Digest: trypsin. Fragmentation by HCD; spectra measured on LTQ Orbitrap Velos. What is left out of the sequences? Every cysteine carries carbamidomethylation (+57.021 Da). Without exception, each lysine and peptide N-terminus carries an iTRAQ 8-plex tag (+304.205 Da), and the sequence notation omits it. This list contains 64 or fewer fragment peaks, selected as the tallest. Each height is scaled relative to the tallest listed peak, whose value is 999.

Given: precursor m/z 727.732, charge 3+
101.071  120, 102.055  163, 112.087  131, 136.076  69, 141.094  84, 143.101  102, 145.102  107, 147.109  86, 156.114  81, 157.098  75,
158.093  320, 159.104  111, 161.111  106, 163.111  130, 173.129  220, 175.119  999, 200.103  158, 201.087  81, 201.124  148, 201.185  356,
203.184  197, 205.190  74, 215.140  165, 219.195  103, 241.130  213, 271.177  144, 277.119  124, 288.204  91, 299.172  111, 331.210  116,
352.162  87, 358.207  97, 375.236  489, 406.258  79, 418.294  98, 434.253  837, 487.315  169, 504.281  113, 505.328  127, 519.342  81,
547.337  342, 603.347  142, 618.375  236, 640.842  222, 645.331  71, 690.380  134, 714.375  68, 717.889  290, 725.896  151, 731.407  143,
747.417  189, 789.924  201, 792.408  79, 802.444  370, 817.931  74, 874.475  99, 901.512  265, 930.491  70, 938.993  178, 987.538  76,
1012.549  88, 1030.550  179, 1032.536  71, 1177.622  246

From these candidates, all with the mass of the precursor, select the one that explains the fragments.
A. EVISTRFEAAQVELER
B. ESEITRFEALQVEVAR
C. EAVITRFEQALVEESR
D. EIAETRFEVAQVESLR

D (EIAETRFEVAQVESLR). The number of matched b and y ions is 4 for A, 3 for B, 3 for C and 21 for D.

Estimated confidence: firm
Marked peaks:
imm Q 101.071
imm E 102.055
imm R-NH3 112.087
y1-NH3 158.093
int(SL-CO) 173.129
y1 175.119
int(AQ) 200.103
int(AE) 201.087
int(SL) 201.124
y2-NH3 271.177
int(FE) 277.119
y2 288.204
int(VAQ) 299.172
y3-NH3 358.207
y3 375.236
a1 406.258
b1 434.253
y4 504.281
a2 519.342
b2 547.337
y5 603.347
b3 618.375
b8^2 640.842
b9^2 690.380
y6-NH3 714.375
y12^2 717.889
b10^2 725.896
y6 731.407
b4 747.417
b11^2 789.924
y7 802.444
y14^2 817.931
y15^2 874.475
y8 901.512
b14-NH3^2 938.993
b6-NH3 987.538
y9-H2O 1012.549
y9 1030.550
y10 1177.622